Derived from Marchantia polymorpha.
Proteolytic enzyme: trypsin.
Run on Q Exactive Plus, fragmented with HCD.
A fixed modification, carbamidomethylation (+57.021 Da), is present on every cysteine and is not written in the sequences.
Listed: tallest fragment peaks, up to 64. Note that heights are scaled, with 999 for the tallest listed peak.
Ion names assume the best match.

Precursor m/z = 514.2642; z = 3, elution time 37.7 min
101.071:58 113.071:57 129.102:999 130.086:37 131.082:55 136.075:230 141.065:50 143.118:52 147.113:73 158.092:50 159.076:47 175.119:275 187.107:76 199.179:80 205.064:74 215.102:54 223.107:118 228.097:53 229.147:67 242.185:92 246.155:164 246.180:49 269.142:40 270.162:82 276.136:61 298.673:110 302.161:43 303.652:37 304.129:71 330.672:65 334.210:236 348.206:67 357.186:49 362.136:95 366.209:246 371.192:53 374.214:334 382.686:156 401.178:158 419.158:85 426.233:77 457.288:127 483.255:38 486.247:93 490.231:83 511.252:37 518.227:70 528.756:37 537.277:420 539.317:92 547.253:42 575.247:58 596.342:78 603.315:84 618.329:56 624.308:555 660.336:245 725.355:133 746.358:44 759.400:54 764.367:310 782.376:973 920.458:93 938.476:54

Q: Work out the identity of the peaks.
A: 175.119 = y1+ +R, 246.155 = y2+ +A, 374.214 = y3+ +Q, 537.277 = y4+ +Y, 269.142 = y4++, 624.308 = y5+ +S, 725.355 = y6+ +T, 782.376 = y7+ +G, 242.185 = b2+ +LK, 603.315 = b5+ +DVM[+15.9949], 302.161 = b5++, 660.336 = b6+ +G, 330.672 = b6++, 759.400 = b7+ +V, 158.092 = y1-NH3+, 357.186 = y3-NH3+, 303.652 = y5-H2O++, 764.367 = y7-H2O+, 382.686 = y7-H2O++, 920.458 = y9-H2O+, 539.317 = b5-CH4SO+, 596.342 = b6-CH4SO+, 131.082 = GT-CO internal, 141.065 = GT-H2O internal, 159.076 = GT internal, 187.107 = DV-CO internal, 205.064 = M[+15.9949]G internal, 215.102 = DV internal, 304.129 = VM[+15.9949]G internal, 362.136 = DVM[+15.9949] internal, 419.158 = DVM[+15.9949]G internal, 490.231 = KDVM[+15.9949] internal, 101.071 = Q immonium, 136.075 = Y immonium

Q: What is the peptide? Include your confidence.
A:
* LKDVM[+15.9949]GVGTSYQAR (very high)

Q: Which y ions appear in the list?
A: y1, y2, y3, y4, y5, y6 and y7.